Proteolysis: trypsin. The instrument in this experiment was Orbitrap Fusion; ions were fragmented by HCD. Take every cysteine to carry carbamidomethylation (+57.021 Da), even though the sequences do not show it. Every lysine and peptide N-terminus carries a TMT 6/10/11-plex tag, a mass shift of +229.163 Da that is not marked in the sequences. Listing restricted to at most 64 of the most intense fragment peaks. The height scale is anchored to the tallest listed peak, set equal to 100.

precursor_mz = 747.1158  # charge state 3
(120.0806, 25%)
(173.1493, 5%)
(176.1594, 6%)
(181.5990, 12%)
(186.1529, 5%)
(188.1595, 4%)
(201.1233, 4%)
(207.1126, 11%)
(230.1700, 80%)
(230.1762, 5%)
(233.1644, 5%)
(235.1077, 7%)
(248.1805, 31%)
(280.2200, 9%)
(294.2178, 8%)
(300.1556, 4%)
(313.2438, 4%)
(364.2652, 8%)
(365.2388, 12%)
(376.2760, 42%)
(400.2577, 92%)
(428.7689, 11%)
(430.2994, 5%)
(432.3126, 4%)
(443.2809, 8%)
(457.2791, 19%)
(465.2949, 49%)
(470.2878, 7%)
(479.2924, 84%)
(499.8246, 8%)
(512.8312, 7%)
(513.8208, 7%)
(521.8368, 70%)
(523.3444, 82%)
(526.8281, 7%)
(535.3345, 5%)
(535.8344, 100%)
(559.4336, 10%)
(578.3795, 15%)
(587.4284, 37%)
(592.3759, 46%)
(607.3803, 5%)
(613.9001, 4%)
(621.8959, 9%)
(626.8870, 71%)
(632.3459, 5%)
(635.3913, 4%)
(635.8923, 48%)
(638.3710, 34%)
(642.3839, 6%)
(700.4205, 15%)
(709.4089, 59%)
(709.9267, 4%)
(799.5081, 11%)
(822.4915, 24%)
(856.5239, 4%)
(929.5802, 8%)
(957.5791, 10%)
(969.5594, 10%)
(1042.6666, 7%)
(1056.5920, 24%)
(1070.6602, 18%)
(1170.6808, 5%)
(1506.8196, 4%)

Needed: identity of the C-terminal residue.
Lysine [K].

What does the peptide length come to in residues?
14 residues in total.

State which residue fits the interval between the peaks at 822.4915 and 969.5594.
The spacing of 147.0679 matches phenylalanine (F), whose residue mass is 147.0684.

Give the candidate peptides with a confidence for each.
KPDGTLISFIADFK (99%)

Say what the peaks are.
y1 (376.2760), y2 (523.3444), y3 (638.3710), y4 (709.4089), y5 (822.4915), y6 (969.5594), y7 (1056.5920), b1 (587.4284), b1++ (294.2178), b3 (799.5081), b3++ (400.2577), b4 (856.5239), b4++ (428.7689), b5 (957.5791), b5++ (479.2924), b6 (1070.6602), b6++ (535.8344), b7++ (592.3759), b8++ (635.8923), b5-H2O++ (470.2878), b6-H2O++ (526.8281), b8-H2O++ (626.8870), b9-H2O++ (700.4205), a1 (559.4336), a5 (929.5802), a6 (1042.6666), internal-IS (201.1233), internal-SF-CO (207.1126), internal-SF (235.1077), internal-IAD (300.1556), imm F (120.0806), cleaved tag (230.1700)